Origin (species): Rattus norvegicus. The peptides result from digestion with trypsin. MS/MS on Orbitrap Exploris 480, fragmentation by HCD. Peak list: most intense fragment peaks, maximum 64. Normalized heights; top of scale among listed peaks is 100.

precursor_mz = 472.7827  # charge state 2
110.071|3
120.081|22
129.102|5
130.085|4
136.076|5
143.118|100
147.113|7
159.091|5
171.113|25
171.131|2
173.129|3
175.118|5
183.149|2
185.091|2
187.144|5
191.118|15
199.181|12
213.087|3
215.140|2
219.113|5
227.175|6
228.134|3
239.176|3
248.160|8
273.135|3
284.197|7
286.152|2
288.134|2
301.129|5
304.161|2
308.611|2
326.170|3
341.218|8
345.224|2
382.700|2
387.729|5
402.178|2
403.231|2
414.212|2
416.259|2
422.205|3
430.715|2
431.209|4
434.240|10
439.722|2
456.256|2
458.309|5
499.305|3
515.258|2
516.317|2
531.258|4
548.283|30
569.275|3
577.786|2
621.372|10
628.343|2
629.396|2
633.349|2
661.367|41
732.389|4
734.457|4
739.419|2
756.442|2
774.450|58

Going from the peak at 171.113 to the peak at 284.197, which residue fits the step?
A residue mass of 113.084, that of leucine or isoleucine (L/I), matches the observed gap of 113.084.

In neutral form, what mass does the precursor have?
943.551 Da, found by subtracting 1.00728 from the m/z and multiplying the difference by 2.

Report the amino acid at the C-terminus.
That is lysine (K).

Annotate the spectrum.
y1 = 147.113, y2 = 248.160, y3 = 434.240, y4 = 548.283, y5 = 661.367, y6 = 774.450, y6²⁺ = 387.729, b2 = 171.113, b3 = 284.197, y1-H2O = 129.102, y1-NH3 = 130.085, y4-NH3 = 531.258, y6-H2O = 756.442, a2 = 143.118, internal IL-CO = 199.181, internal IL = 227.175, internal LN = 228.134, internal NW-CO = 273.135, internal WT = 288.134, internal NW = 301.129, internal LLN = 341.218, internal NWT = 402.178, internal LNW = 414.212, internal LNWT = 515.258, imm. W = 159.091

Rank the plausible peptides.
1) GILLNWTK (confidence 99%)

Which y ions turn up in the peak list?
y1, y2, y3, y4, y5 and y6.

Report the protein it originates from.
Hexokinase-3 (Hk3, P27926), residues 621 to 628; the same sequence is also encoded elsewhere (other genes: 1).

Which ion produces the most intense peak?
m/z 143.118 is a2: the first 2 residues (GI), charge 1+, minus CO.

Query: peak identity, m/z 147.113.
It is y1 at m/z 147.113: the last residue (K), charge 1+.